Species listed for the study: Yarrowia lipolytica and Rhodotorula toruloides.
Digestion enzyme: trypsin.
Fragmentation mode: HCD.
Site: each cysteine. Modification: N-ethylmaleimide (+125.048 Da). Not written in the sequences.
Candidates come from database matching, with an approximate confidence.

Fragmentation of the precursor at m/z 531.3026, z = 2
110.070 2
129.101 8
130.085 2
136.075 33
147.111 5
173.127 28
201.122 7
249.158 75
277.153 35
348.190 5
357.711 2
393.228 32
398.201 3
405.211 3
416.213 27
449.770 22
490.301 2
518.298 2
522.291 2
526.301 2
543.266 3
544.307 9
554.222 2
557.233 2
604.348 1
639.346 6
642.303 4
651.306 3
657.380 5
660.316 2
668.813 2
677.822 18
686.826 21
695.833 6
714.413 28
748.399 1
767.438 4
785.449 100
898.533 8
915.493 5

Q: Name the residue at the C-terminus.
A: That is lysine (K).

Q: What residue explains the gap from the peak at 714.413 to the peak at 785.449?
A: The gap comes to 71.036. The residue that fits is alanine (A), residue mass 71.037.

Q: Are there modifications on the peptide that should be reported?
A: No, none.

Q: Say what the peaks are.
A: 129.10 [y1-H2O] | 130.09 [y1-NH3] | 136.08 [imm. Y] | 147.11 [y1] | 249.16 [a2] | 277.15 [b2] | 348.19 [b3] | 357.71 [y7++] | 393.23 [y8++] | 398.20 [y4-H2O] | 405.21 [b4] | 416.21 [y4] | 449.77 [y9++] | 490.30 [a5] | 518.30 [b5] | 522.29 [prec-H2O++] | 526.30 [y5-H2O] | 544.31 [y5] | 714.41 [y7] | 767.44 [y8-H2O] | 785.45 [y8] | 898.53 [y9] | 915.49 [b9]

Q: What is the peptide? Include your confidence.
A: YLAGLKPGDK (high)

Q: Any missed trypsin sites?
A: It has none.

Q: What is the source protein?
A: assimilatory sulfite reductase (NADPH) (AAT19DRAFT_10374, A0A2T0A0H7, Rhodotorula toruloides), residues 905 to 914 (not unique: other genes encoding it, 2).